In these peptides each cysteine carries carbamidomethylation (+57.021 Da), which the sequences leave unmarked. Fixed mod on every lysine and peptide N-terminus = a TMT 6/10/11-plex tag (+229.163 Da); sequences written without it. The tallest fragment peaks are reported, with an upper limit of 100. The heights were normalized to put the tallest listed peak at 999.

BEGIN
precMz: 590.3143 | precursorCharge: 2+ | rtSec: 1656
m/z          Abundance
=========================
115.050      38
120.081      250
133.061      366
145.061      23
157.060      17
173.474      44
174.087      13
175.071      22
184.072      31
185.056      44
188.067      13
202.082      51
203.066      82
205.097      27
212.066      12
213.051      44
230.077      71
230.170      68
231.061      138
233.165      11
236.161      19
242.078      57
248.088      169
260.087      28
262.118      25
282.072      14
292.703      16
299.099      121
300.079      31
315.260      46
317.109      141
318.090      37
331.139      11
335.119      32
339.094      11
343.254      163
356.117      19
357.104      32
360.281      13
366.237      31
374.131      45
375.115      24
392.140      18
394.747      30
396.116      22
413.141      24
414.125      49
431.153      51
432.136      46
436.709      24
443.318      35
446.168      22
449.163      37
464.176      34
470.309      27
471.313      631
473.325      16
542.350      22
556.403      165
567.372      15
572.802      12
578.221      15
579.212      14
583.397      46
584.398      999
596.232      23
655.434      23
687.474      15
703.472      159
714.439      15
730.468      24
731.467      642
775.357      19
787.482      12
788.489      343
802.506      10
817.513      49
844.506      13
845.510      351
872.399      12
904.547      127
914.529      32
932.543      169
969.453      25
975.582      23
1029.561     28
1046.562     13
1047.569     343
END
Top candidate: LQLFGGSDN (secure)
Formula: C49[13C]4H83N12[15N]O17; Monoisotopic mass: 1178.6134 Da; Error: +0.5 ppm; Share of listed intensity explained: 86%; Observed mass: 1178.614 Da; Specificity: one end was not made by the enzyme
Annotation:
133.061 → y1
248.088 → y2
335.119 → y3
392.140 → y4
449.163 → y5
596.232 → y6
343.254 → b1
471.313 → b2
584.398 → b3
731.467 → b4
788.489 → b5
845.510 → b6
932.543 → b7
1047.569 → b8
115.050 → y1-H2O
230.077 → y2-H2O
231.061 → y2-NH3
317.109 → y3-H2O
318.090 → y3-NH3
374.131 → y4-H2O
375.115 → y4-NH3
431.153 → y5-H2O
432.136 → y5-NH3
578.221 → y6-H2O
567.372 → b3-NH3
714.439 → b4-NH3
914.529 → b7-H2O
1029.561 → b8-H2O
315.260 → a1
443.318 → a2
556.403 → a3
703.472 → a4
817.513 → a6
904.547 → a7
145.061 → GS internal
175.071 → SD-CO internal
184.072 → GGS-H2O internal
185.056 → SD-H2O internal
202.082 → GGS internal
203.066 → SD internal
205.097 → FG internal
242.078 → GSD-H2O internal
260.087 → GSD internal
262.118 → FGG internal
120.081 → F immonium
230.170 → intact tag

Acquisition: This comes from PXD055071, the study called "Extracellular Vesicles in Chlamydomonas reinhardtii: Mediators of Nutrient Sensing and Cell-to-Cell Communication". Sample organism: Chlamydomonas reinhardtii. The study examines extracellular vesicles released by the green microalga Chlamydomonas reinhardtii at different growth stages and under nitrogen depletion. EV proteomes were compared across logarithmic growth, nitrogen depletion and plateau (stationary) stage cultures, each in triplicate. Sample details: material: extracellular vesicles from culture medium. Proteins were cut into peptides with trypsin. Tandem mass spectra were obtained on Orbitrap Fusion by means of HCD fragmentation.